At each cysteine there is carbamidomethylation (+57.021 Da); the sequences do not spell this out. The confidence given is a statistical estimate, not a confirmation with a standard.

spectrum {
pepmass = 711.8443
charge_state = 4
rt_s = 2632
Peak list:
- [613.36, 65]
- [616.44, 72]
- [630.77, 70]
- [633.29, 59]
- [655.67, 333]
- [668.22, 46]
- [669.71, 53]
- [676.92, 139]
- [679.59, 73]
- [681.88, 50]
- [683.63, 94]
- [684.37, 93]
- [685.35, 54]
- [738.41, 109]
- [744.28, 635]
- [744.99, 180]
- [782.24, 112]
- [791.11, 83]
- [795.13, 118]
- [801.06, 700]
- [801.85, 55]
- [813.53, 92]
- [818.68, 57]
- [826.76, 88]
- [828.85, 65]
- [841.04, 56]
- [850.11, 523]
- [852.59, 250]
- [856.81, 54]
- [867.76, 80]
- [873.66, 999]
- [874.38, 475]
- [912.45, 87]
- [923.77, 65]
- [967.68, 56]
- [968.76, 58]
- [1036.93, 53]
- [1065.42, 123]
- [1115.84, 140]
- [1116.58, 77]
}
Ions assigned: y5 (613.36); y6 +A (684.37); y7 +E (813.53); y8 +V (912.45); y14^2+ (791.11); y15^2+ +A (826.76); y20^2+ (1065.42); y21^2+ +T (1115.84); y21^3+ (744.28); y23^3+ +GI (801.06); y24^3+ +M[Oxidation] (850.11); y25^3+ +A (873.66); b22^2+ (1116.58); b22^3+ (744.99); b9-H2O (852.59); y6 isotope (685.35)
Sequence: LLAM[Oxidation]GITGPEGHALSHSEDVEAEATHR (prob. 0.99)
Error: -1.0 ppm
Backbone bonds with an ion: 11 of 26
Protein: Dihydropyrimidinase (DPYS, A0A8V0YK52)
Residues: 251-277
Stretches of unproven order: G5-I6, G8-H12, L14-D19, E23-R27

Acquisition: Material from Gallus gallus was analysed. Digestion was done with trypsin. What were the spectra measured on? LTQ Orbitrap Velos. Fragments were measured at unit resolution, so match them within 0.5 m/z.